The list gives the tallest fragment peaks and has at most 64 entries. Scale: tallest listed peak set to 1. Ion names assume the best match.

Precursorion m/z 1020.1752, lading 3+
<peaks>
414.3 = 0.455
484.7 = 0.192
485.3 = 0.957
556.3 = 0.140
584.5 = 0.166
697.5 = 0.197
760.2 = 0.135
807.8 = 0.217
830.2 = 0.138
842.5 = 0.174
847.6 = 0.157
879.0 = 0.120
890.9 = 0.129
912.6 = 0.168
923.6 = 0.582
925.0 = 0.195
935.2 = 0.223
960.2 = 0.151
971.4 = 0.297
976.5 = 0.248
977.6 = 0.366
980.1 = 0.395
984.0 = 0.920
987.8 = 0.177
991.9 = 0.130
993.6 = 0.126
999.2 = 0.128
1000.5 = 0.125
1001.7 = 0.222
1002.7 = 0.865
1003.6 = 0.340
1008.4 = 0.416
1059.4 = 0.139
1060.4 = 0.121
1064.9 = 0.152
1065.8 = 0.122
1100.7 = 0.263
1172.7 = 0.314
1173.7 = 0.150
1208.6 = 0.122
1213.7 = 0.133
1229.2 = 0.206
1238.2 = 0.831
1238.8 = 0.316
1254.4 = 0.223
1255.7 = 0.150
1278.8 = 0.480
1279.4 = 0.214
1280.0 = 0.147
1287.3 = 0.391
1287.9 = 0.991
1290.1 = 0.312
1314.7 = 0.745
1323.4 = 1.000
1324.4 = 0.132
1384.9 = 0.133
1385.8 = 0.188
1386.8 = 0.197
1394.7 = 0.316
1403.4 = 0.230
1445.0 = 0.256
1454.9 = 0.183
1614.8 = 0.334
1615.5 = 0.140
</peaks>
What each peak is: 414.3 y3 +C[Carbamidomethyl]TK[Label:13C(6)], 485.3 y4 +A, 584.5 y5 +V, 697.5 y6 +L, 912.6 y8 +SQ, 1100.7 y10 +ST, 1213.7 y11 +L, 1000.5 y19++, 1172.7 b11, 1314.7 b13 +AA, 1385.8 b14 +A, 1614.8 b16 +TQ, 923.6 b18++ +C[Carbamidomethyl]A, 980.1 b19++ +L, 1238.2 b24++, 1287.9 b25++ +V, 1323.4 b26++ +A, 1403.4 b27++ +C[Carbamidomethyl], 935.2 y18-H2O++, 879.0 b17-H2O++, 1278.8 b25-H2O++, 1445.0 b28-H2O++ or y13, 1173.7 b11 iso1, 1386.8 b14 iso1
Best candidate: TEDSGLQTQVIAAATQC[Carbamidomethyl]ALSTSQLVAC[Carbamidomethyl]TK[Label:13C(6)]
Estimated confidence: strong, 90%
Modified residues: carbamidomethylation on C17, carbamidomethylation on C27 and a heavy SILAC label on K29
Theoretical neutral mass: 3057.5054 Da
Backbone bonds with an ion: 13 of 28
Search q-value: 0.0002
Protein's organism: Mus musculus
Observed mass: 3057.504 Da

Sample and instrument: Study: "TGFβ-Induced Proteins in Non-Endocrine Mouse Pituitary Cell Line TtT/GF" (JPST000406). The sample is from Mus musculus. The enzyme used for digestion was trypsin. Instrument of acquisition: LTQ Orbitrap. Expect fragment mass errors of up to 0.5 m/z.